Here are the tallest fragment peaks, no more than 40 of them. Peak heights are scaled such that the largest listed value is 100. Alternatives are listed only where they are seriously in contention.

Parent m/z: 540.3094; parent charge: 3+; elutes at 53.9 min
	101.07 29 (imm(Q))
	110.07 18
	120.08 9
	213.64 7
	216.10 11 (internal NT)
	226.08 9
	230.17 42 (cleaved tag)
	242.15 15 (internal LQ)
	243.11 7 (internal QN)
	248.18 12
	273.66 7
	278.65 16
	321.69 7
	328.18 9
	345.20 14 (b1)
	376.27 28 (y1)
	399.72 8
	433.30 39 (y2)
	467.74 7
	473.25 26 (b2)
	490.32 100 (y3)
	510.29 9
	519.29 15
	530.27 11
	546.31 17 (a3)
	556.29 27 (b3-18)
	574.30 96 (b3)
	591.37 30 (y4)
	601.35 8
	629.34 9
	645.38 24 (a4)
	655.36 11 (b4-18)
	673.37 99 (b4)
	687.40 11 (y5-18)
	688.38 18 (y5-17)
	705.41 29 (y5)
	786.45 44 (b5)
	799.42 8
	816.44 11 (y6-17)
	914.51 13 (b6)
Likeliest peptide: (tmt)-DQTVLQNTGGK(tmt), 99%
Elemental formula: C63[13C]8H121N17[15N]2O23; Calculated monoisotopic mass: 1617.9092 Da; Mass error: -1.7 ppm; Backbone bonds with an ion: 10 of 10; Observed mass: 1617.906 Da; Residues whose order the peaks leave open: none

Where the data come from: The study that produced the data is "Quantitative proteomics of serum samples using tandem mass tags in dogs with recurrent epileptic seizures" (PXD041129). Derived from Canis lupus. Sample conditions: material: serum. The proteins were cleaved with trypsin. Acquisition instrument: Q Exactive.